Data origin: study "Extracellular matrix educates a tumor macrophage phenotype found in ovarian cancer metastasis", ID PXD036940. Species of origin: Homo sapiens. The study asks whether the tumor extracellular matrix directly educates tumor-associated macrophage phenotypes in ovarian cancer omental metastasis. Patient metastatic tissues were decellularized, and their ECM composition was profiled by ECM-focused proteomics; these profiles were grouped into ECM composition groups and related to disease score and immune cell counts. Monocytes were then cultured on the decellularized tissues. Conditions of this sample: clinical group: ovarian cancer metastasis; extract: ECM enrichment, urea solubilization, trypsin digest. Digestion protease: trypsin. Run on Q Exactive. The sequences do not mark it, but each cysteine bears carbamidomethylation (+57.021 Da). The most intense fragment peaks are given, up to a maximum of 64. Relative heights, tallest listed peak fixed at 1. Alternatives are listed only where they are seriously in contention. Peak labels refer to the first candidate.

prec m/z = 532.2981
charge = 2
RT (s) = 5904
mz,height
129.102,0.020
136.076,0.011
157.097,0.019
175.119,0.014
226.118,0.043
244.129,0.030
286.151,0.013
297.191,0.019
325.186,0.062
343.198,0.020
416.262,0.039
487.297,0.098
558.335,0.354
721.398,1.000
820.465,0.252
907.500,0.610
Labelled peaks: 175.119 is y1+, 416.262 is y3+, 487.297 is y4+, 558.335 is y5+, 721.398 is y6+, 820.465 is y7+, 907.500 is y8+, 157.097 is b1+, 244.129 is b2+, 343.198 is b3+, 286.151 is y2-NH3+, 226.118 is b2-H2O+, 325.186 is b3-H2O+, 129.102 is a1+, 136.076 is immonium Y
Matches:
* [Carbamyl]-LSVYAALQR (highly likely)
Modifications: carbamylation on the N-terminus
Formula: C47H78N14O14
Mass error: -0.5 ppm
Backbone bonds with an ion: 7 of 8
Organism: Homo sapiens
Neutral mass: 1062.582 Da
Order not shown by the fragments: L7-Q8